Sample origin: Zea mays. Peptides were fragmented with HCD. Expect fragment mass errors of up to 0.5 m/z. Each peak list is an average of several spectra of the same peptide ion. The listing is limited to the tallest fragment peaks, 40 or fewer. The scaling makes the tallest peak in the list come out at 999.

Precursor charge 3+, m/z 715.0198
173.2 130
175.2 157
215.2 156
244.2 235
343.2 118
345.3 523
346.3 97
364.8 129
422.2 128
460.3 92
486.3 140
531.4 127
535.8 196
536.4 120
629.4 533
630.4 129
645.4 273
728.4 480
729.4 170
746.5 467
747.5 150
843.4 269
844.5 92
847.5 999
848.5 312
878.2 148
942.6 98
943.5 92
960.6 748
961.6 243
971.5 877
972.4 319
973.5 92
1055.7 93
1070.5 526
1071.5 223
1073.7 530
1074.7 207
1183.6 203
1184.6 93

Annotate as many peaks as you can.
y1 +R: 175.2
y3 +GL: 345.3
y3^2: 173.2
y4 +D: 460.3
y5 +A: 531.4
y6 +N: 645.4
y7 +T: 746.5
y8 +T: 847.5
y9 +L: 960.6
y10 +L: 1073.7
b6: 629.4
b7 +V: 728.4
b7^2: 364.8
b8 +D: 843.4
b8^2: 422.2
b9 +Q: 971.5
b9^2: 486.3
b10 +V: 1070.5
b10^2: 535.8
b11 +L: 1183.6
y9-H2O: 942.6
y10-H2O: 1055.7
b6+i: 630.4
y7+i: 747.5
b8+i: 844.5
y8+i: 848.5
y9+i: 961.6
b9+i: 972.4
b10+i: 1071.5
y10+i: 1074.7
b11+i: 1184.6

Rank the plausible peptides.
HSESGMVDQVLLTTNADGLR
Certainty: very high, 99%

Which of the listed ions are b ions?
b6, b7, b8, b9, b10 and b11.